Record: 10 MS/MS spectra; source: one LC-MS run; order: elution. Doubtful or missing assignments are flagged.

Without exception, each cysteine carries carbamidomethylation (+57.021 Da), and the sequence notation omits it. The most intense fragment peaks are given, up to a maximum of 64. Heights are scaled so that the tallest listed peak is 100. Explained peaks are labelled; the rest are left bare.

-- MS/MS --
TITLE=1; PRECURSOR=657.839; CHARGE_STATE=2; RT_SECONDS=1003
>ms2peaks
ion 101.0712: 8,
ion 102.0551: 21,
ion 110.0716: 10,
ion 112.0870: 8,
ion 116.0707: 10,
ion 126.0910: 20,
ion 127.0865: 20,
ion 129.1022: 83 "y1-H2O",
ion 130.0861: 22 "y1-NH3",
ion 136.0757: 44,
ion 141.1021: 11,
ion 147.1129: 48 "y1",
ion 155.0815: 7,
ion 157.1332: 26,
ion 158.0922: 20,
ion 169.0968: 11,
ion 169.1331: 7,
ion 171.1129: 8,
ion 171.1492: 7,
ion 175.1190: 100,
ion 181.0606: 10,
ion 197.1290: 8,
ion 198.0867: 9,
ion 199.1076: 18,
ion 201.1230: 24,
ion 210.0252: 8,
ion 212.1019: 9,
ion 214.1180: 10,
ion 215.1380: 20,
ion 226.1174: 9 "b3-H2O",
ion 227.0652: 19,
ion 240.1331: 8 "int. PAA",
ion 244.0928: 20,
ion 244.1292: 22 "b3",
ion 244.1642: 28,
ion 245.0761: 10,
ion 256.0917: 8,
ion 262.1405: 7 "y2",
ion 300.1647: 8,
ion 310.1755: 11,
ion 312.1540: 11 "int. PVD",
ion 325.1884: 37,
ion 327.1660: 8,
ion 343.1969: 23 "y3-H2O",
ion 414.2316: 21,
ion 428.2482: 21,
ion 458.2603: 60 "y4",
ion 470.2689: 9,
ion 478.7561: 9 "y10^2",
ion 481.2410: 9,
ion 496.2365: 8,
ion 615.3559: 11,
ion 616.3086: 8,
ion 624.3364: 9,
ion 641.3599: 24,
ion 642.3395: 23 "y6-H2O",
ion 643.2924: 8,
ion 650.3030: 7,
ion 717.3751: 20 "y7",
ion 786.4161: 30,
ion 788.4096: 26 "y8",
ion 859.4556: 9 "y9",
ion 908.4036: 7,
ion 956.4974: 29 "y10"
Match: SGVNPAAGTTPVDK via the M+1 peak [98%]
Modified residues: none

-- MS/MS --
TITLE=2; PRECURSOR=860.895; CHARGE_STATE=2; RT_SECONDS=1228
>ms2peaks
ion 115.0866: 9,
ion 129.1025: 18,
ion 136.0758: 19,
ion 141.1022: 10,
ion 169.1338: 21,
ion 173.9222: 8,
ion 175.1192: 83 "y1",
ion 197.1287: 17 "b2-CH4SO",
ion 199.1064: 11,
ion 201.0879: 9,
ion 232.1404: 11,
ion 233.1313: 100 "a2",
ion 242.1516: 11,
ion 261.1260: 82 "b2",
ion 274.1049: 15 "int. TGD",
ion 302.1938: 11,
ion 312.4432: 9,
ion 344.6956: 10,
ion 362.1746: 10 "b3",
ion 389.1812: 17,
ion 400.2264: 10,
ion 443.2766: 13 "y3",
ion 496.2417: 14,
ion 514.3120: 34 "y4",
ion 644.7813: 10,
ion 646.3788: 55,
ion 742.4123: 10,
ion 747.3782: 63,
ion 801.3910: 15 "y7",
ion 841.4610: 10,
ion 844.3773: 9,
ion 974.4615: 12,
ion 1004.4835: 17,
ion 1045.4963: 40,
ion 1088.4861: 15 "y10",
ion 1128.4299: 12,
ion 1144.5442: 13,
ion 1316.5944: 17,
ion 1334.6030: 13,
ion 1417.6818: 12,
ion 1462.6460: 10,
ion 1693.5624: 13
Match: M(+15.99)LTGDVASEGDDAPK(+43.01)R [40%]

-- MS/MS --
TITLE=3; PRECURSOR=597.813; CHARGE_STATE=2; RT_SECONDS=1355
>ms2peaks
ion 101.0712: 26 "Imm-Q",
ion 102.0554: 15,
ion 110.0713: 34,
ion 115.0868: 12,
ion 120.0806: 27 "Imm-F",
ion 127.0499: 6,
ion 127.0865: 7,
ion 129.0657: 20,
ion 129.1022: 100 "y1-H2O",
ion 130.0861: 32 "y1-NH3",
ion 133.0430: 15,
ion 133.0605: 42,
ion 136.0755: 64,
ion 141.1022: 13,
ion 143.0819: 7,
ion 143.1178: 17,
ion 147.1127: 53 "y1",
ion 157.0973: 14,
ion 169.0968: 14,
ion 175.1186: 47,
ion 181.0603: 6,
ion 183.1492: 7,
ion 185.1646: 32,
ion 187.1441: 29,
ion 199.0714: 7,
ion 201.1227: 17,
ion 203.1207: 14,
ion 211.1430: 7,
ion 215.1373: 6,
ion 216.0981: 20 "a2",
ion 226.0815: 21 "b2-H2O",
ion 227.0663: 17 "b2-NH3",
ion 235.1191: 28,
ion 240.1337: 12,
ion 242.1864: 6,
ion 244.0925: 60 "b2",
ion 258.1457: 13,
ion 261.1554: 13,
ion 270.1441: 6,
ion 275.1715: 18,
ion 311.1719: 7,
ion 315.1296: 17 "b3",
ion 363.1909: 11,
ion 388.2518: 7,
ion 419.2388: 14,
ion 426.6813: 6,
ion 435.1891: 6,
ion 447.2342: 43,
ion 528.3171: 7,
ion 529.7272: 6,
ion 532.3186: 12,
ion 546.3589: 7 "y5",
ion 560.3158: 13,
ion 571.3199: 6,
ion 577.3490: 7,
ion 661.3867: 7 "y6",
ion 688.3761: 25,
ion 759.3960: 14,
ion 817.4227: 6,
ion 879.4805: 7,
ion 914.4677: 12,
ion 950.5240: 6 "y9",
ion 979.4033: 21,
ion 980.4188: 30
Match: DQAAFDSALKK via the M+1 peak [99%]
Modified residues: none

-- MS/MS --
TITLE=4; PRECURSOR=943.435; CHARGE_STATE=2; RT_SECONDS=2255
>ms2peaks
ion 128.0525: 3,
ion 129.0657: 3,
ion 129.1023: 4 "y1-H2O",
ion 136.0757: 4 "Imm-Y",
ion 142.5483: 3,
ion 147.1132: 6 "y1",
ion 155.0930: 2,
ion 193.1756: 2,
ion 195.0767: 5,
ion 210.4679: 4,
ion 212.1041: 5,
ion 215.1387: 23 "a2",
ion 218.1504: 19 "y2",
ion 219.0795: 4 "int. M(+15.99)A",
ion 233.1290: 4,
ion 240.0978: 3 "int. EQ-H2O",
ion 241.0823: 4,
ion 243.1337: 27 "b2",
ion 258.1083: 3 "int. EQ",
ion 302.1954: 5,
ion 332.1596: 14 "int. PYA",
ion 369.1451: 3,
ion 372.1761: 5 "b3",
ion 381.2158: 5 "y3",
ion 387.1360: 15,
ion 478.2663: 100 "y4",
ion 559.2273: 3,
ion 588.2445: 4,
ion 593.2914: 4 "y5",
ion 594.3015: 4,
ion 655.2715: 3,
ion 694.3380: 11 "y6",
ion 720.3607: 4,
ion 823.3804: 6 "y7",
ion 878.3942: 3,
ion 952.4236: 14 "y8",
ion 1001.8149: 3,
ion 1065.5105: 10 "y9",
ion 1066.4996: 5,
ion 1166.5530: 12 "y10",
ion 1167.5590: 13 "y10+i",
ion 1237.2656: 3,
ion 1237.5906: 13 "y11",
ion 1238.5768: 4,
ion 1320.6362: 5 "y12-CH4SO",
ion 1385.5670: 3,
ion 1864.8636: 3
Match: IEEQM(+15.99)ATLEETDPYAK via the M+2 peak [99%]
Modified residues: oxidation on M5

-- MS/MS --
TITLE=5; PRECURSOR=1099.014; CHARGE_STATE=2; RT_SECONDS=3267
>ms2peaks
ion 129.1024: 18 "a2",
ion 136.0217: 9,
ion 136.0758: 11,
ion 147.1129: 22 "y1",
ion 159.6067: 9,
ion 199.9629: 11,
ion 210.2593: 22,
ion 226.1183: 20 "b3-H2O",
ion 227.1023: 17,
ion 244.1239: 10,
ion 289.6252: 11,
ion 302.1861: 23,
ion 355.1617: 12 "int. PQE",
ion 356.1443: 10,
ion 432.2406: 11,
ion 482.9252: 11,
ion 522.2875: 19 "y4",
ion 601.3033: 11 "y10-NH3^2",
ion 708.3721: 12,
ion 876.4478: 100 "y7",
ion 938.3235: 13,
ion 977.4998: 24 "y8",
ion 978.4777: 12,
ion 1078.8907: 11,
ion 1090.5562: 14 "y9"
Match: VGSM(+15.99)GGGEDTAQITPQEFVEK via the M+1 peak [90%]
Modified residues: oxidation on M4

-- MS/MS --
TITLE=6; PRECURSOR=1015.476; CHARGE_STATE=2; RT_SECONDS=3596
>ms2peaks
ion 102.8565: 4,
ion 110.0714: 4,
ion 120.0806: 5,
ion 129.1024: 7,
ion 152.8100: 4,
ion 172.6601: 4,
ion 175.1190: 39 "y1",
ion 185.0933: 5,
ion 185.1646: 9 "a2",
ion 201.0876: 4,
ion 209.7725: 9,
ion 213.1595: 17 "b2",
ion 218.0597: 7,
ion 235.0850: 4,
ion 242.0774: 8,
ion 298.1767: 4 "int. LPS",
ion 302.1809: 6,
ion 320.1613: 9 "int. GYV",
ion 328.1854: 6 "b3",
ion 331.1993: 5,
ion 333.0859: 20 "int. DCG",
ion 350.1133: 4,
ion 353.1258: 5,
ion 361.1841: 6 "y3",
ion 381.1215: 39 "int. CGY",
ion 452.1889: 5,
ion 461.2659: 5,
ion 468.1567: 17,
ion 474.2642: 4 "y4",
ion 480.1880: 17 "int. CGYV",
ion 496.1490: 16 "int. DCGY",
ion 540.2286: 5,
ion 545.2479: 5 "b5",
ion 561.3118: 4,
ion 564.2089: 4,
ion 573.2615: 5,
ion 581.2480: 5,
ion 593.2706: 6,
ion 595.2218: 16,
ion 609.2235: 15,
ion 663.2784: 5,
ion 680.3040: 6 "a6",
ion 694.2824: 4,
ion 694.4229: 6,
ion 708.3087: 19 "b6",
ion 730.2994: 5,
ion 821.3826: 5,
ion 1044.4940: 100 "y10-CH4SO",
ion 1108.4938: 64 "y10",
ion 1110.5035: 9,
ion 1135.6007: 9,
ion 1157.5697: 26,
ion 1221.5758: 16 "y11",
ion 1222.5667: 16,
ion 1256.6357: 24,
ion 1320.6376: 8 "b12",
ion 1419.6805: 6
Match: VLDCGYVLPSSEM(+15.99)SIADR via the M+2 peak [99%]
Modified residues: oxidation on M13

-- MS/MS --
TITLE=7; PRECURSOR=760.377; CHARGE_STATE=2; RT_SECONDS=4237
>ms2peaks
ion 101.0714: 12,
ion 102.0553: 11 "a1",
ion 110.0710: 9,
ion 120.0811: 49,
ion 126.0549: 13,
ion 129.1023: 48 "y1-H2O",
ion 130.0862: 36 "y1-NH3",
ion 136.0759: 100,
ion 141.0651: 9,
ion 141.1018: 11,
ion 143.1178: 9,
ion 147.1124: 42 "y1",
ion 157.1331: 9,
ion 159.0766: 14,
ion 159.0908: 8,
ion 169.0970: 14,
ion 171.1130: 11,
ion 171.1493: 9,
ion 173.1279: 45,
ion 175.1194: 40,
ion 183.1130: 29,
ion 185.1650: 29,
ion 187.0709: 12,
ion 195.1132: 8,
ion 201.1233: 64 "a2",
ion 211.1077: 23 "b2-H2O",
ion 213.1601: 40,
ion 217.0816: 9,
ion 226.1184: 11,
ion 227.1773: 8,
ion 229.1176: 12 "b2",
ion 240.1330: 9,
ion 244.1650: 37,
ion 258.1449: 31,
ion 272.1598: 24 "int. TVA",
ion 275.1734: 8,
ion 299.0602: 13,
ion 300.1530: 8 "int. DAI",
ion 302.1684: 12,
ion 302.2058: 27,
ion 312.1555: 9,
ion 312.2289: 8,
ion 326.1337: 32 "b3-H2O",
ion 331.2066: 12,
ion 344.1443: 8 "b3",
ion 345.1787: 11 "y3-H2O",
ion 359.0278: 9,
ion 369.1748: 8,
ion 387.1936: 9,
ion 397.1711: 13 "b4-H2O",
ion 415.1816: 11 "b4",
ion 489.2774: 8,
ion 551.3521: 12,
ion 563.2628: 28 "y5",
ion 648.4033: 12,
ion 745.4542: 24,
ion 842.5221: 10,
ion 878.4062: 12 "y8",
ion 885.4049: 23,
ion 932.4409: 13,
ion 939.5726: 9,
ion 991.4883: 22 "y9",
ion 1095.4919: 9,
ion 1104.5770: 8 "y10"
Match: EVDAILDTVAEESK via the M+1 peak [99%]
Modified residues: none

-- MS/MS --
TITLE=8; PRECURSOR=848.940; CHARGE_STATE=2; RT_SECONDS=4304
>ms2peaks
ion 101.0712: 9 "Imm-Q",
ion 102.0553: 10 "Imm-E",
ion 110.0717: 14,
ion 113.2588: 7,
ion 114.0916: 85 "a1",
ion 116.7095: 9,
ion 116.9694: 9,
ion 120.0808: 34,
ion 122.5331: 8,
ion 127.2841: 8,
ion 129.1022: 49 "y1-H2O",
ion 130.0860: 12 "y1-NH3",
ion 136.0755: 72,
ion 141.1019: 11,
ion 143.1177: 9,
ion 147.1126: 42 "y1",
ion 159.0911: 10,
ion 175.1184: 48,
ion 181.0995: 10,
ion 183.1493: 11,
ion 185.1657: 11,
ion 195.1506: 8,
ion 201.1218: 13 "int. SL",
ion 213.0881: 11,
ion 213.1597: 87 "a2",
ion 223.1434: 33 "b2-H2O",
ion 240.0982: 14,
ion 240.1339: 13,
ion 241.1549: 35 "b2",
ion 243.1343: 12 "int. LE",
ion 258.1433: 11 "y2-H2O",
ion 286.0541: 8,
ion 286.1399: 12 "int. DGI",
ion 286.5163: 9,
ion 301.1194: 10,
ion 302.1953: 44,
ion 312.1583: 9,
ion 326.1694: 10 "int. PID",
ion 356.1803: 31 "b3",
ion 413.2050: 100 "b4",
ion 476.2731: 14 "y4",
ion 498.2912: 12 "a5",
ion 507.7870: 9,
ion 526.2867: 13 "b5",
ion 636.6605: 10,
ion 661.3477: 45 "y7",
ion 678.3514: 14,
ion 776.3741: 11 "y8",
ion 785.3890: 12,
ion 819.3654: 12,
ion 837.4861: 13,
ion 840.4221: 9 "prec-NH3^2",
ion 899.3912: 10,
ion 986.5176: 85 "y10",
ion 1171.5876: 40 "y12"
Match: (+42.01)-VVDGIGQPIDGGASLEK [90%]
Modified residues: acetylation on the N-terminus

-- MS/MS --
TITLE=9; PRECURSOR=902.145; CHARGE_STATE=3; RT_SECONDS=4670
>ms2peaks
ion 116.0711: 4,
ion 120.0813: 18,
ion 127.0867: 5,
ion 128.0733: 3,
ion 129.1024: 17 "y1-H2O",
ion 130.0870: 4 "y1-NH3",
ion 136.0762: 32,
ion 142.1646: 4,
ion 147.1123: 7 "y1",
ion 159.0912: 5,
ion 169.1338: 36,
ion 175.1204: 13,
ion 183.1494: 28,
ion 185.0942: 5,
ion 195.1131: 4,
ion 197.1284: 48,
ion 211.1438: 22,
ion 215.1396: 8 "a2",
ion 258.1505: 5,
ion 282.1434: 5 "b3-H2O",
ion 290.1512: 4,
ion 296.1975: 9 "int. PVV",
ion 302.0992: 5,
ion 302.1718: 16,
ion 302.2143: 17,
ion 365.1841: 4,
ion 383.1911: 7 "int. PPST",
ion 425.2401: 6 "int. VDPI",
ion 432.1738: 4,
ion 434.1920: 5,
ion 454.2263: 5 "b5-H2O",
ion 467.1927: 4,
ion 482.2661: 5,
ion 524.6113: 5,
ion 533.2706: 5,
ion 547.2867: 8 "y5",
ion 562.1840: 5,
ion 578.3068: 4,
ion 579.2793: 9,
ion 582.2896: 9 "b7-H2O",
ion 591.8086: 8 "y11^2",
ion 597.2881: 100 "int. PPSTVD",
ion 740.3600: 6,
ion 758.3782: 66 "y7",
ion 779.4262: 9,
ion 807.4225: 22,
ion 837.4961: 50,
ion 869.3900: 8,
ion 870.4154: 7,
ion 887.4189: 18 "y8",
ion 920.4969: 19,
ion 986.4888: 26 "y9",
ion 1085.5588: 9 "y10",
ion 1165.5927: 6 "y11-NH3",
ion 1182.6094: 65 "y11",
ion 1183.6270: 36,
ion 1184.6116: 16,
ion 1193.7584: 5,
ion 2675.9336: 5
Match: ELGATGAPPSTVDPIIPVVEPNSGQQK via the M+3 peak [90%]
Modified residues: none

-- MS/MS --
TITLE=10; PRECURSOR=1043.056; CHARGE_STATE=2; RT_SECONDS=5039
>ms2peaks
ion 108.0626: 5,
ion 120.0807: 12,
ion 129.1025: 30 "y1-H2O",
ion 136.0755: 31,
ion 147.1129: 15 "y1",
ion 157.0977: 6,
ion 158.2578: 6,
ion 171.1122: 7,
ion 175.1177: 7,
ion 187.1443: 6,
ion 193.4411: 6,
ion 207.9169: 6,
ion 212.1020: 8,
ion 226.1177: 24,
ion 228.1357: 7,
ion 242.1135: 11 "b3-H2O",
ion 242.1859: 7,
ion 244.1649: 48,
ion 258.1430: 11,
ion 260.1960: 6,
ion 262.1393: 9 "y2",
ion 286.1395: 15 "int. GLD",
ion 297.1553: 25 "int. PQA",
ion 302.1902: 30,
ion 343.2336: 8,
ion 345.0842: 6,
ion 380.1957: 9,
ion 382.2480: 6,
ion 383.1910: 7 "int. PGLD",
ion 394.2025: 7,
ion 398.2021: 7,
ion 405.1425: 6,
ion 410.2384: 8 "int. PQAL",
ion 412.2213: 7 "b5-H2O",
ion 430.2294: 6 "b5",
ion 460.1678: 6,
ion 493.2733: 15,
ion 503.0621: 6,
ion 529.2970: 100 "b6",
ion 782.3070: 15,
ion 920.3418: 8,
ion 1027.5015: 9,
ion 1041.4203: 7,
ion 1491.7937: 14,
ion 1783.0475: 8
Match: ASTIGVPQALSM(+15.99)AQAIPGLDK via the M+1 peak [60%]

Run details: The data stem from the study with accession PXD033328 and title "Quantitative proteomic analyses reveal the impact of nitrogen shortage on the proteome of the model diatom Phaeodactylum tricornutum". The sample is from Phaeodactylum tricornutum. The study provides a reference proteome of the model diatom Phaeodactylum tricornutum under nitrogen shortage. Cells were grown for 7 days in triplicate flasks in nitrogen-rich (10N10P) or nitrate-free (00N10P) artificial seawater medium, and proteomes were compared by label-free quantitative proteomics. 20 µg protein stacked in NuPAGE gel, in-gel trypsin digestion, tip-based strong cation exchange into 4 fractions, C18 desalting; nanoLC (Reprosil C18, 140 min gradient) on Q Exactive HF, data-dependent MS/MS. Sample conditions: strain: Pt1 CCMP2561; material: cells; time: 7 days. The proteins underwent trypsin digestion. Instrument used: Q Exactive HF. Fragmentation used: HCD.